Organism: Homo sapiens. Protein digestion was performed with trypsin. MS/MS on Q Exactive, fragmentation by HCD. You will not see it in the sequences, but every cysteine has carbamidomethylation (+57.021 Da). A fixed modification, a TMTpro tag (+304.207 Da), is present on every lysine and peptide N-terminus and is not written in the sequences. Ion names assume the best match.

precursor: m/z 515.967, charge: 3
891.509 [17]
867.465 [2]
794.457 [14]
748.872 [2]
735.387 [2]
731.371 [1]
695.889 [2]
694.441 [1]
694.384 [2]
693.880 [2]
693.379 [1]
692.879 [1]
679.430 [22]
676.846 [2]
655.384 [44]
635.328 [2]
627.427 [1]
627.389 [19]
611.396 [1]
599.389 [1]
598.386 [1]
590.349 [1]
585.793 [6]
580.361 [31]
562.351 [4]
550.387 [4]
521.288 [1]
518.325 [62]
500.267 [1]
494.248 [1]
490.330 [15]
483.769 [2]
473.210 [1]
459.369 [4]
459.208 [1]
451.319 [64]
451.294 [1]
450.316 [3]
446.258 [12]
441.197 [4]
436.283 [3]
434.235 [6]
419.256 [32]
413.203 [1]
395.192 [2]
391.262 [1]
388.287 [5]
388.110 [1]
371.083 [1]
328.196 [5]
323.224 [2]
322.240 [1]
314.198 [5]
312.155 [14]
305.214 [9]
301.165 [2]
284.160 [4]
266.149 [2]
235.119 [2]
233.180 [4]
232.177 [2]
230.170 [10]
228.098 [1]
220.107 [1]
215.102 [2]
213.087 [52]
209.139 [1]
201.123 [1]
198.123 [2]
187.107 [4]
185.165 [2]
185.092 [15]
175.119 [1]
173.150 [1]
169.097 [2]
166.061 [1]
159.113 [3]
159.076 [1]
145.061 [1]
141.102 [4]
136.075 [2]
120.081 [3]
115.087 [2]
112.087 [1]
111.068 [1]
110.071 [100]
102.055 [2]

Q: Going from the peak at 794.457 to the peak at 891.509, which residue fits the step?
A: A difference of 97.052 is observed; it matches proline (P), residue mass 97.053.

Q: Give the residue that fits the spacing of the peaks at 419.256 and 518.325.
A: The gap comes to 99.069. The residue that fits is valine (V), residue mass 99.068.

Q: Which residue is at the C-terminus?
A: Lysine, written K.

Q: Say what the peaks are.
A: 451.319: y1, 580.361: y2, 679.430: y3, 794.457: y4, 891.509: y5, 446.258: y5++, 419.256: b1, 518.325: b2, 655.384: b3, 328.196: b3++, 867.465: b5, 434.235: b5++, 483.769: b6++, 562.351: y2-H2O, 391.262: a1, 490.330: a2, 627.389: a3, 185.092: int. PD-CO, 187.107: int. DV-CO, 213.087: int. PD, 215.102: int. DV, 235.119: int. HP, 312.155: int. PDV, 441.197: int. PDVE, 102.055: imm E, 110.071: imm H, 305.214: cleaved tag

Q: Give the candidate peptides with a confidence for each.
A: NVHPDVEK
Conf.: 99%

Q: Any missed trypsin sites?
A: Zero.

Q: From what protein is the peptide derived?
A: Utrophin (UTRN, P46939), residues 977 to 984.